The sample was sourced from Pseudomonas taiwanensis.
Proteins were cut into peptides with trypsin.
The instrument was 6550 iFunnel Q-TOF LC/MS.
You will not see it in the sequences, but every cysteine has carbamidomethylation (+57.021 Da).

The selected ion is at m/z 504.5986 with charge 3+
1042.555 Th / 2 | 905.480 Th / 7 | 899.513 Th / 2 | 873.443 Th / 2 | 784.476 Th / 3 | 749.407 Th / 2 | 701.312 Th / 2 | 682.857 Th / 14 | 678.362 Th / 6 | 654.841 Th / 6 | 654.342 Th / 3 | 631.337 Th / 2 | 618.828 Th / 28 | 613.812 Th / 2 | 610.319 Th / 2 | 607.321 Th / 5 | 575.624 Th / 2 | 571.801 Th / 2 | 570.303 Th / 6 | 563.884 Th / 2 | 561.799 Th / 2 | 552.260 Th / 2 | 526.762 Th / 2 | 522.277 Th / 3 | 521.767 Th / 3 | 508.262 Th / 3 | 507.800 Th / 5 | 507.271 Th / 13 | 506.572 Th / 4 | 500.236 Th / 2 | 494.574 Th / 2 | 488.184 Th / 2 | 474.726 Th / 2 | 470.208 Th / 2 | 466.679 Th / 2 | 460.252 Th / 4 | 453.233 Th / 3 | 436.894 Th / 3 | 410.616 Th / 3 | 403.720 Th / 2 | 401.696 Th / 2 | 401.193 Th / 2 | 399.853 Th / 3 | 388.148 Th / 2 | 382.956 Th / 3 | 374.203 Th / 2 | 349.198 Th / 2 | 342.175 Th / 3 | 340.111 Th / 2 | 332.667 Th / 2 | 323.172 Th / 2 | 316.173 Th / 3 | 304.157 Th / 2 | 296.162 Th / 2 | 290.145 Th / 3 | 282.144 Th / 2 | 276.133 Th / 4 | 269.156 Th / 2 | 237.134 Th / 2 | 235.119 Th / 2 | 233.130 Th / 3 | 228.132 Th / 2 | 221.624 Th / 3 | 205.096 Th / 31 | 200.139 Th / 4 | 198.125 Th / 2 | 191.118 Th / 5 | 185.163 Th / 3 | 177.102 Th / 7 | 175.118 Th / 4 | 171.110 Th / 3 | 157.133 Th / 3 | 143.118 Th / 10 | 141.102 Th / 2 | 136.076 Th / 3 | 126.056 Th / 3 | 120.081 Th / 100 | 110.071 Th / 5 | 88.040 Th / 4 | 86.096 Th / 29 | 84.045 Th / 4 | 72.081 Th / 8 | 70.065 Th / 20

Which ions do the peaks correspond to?
y1 (175.118), y2 (290.145), y4 (460.252), y5 (607.321), y6 (678.362), y10 (1042.555), y10(2+) (521.767), y11(2+) (570.303), y12(2+) (618.828), y13(2+) (654.342), y14(2+) (682.857), b2 (205.096), b3 (276.133), b6(2+) (304.157), b7(2+) (332.667), b10 (905.480), b10(2+) (453.233), b11(2+) (526.762), y4-H2O(2+) (221.624), y11-NH3(2+) (561.799), y12-NH3(2+) (610.319), a2 (177.102), int. PH (235.119), int. GAPP (323.172), immonium P (70.065), immonium L/I (86.096), immonium D (88.040), immonium H (110.071), immonium F (120.081)

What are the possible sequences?
FGAPPHGGLAFGLDR
Est. probability: 0.90

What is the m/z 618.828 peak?
Peak m/z 618.828 -> y12(2+): the last 12 residues (PPHGGLAFGLDR), charge 2+.

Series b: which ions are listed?
b2, b3, b6, b7, b10 and b11.

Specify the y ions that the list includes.
y1, y2, y4, y5, y6, y10, y11, y12, y13 and y14.